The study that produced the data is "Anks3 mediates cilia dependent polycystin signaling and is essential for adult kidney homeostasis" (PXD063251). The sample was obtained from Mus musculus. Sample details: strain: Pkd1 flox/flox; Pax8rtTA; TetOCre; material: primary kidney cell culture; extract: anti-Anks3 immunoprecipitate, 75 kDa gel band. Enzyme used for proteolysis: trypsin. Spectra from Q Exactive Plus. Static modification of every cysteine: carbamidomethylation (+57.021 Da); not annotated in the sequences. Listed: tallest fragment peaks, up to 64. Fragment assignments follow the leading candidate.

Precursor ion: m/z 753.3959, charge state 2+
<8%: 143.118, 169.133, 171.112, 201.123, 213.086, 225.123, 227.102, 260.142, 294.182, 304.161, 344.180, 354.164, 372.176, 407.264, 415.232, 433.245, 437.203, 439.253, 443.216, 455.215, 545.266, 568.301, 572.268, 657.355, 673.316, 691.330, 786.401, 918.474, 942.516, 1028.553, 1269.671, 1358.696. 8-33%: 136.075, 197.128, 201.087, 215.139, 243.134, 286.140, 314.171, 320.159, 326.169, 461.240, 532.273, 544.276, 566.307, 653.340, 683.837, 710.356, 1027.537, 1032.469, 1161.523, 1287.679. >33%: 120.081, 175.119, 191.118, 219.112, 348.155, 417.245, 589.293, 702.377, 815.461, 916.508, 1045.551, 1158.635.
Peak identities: 120.08 F immonium, 143.12 int(LG-CO), 171.11 int(LG), 175.12 y1, 191.12 a2, 197.13 int(TI-H2O), 201.09 int(AE), 215.14 int(TI), 219.11 b2, 225.12 int(EL-H2O), 243.13 int(EL), 286.14 int(LGD), 304.16 y2, 314.17 int(AEL), 320.16 a3, 326.17 int(LET-H2O), 344.18 int(LET), 348.16 b3, 354.16 int(ELE-H2O), 372.18 int(ELE), 417.25 y3, 433.25 a4, 443.22 int(AELE), 461.24 b4, 532.27 y4, 572.27 b5-H2O, 589.29 y5, 673.32 b6-H2O, 691.33 b6, 702.38 y6, 786.40 b7-H2O, 815.46 y7, 916.51 y8, 1027.54 y9-H2O, 1045.55 y9, 1158.64 y10, 1269.67 y11-H2O, 1287.68 y11
Proposed peptide: FAELETILGDIER - near certain
Modifications: none
Elemental formula: C67H108N16O23
Precursor error: -0.1 ppm
Share of listed intensity explained: 86%
Bond coverage: 11 of 12
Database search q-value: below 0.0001
Source protein: Crooked neck-like protein 1 (Crnkl1, P63154)
Residues: 485-497
Organism: Mus musculus
Measured neutral mass: 1504.777 Da